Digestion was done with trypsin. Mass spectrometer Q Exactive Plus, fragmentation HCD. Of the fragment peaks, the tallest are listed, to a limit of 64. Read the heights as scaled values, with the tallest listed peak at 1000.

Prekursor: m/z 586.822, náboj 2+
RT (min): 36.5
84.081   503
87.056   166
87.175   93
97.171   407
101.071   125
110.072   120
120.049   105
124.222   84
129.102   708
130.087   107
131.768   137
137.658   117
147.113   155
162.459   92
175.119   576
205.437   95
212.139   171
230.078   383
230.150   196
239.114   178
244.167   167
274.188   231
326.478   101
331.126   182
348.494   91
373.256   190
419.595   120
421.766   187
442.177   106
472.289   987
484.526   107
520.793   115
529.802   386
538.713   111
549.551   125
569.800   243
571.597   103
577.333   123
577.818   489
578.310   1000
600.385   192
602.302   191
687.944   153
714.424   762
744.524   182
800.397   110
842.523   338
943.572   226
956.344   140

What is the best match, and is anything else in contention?
NDTKNNLVVR
Conf.: 99%

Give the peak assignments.
immonium K-NH3 (84.081); a1 (87.056); y1 (175.119); TK-H2O internal (212.139); b2 (230.078); TK internal (230.150); y2 (274.188); b3 (331.126); y3 (373.256); y7²⁺ (421.766); y8²⁺ (472.289); y9-H2O²⁺ (520.793); y9²⁺ (529.802); p-H2O²⁺ (577.818); p-NH3²⁺ (578.310); y5 (600.385); y6 (714.424); b7 (800.397); y7 (842.523); y8 (943.572)

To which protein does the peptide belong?
Intermembrane lipid transfer protein Vps13 (Vps13, A1Z713), residues 2497 to 2506.

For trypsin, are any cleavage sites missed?
Uncut after K4; total 1.